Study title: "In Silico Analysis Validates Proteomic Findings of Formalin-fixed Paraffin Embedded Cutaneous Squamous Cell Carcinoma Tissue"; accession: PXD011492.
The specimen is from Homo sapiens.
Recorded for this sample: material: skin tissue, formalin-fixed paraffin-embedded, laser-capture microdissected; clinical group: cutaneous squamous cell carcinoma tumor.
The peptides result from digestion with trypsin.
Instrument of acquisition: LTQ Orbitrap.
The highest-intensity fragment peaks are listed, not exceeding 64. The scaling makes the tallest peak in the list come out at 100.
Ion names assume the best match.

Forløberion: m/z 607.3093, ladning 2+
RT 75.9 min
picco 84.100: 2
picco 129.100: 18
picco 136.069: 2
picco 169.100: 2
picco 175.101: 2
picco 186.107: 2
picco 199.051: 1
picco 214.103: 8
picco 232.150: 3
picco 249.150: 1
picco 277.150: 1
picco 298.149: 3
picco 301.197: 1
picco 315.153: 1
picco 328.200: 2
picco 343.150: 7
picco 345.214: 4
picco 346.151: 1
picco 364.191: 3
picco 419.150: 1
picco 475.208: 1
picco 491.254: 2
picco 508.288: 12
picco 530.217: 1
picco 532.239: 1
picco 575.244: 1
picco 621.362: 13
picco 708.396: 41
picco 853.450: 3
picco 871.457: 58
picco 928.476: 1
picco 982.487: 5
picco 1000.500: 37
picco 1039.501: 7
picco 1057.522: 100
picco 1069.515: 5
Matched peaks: a1+ at 129.100, internal-LY at 277.150, y3-NH3+ at 328.200, y4-NH3+ at 491.254, y4+ at 508.288, b5-H2O+ at 575.244, y5+ at 621.362, y6+ at 708.396, y7-H2O+ at 853.450, y7+ at 871.457, b8+ at 982.487, y8+ at 1000.500, b9+ at 1039.501, y9+ at 1057.522
Peptide candidates:
1. (+57.02)-VGEYSLYIGR - 75%